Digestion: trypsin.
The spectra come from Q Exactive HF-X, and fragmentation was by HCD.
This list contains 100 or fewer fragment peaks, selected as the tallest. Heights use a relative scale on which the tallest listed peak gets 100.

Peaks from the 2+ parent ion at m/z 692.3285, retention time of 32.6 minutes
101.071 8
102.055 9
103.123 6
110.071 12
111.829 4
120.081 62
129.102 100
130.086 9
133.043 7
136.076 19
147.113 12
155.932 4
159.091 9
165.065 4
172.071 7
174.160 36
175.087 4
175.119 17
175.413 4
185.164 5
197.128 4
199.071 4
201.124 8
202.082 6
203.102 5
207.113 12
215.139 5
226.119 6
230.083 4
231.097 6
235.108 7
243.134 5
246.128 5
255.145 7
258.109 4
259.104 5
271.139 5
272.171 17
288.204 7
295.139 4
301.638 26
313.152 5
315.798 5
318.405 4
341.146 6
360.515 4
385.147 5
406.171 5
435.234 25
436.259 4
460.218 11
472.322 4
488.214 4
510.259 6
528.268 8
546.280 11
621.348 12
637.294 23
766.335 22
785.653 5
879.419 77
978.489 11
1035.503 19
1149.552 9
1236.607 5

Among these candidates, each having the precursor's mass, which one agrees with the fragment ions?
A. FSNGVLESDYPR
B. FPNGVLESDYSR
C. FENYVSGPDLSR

Candidate A, FSNGVLESDYPR. b and y ions with a match: 11 for A, 2 for B and 2 for C.

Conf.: secure
Fragment ions:
| m/z | ion |
|---|---|
| 175.119 | y1 |
| 272.171 | y2 |
| 435.234 | y3 |
| 637.294 | y5 |
| 766.335 | y6 |
| 879.419 | y7 |
| 978.489 | y8 |
| 1035.503 | y9 |
| 1149.552 | y10 |
| 235.108 | b2 |
| 406.171 | b4 |
| 255.145 | y2-NH3 |
| 488.214 | b5-NH3 |
| 207.113 | a2 |
| 172.071 | int(NG) |
| 202.082 | int(SN) |
| 215.139 | int(LE-CO) |
| 243.134 | int(LE) |
| 259.104 | int(SNG) |
| 271.139 | int(NGV) |
| 102.055 | E immonium |
| 120.081 | F immonium |
| 136.076 | Y immonium |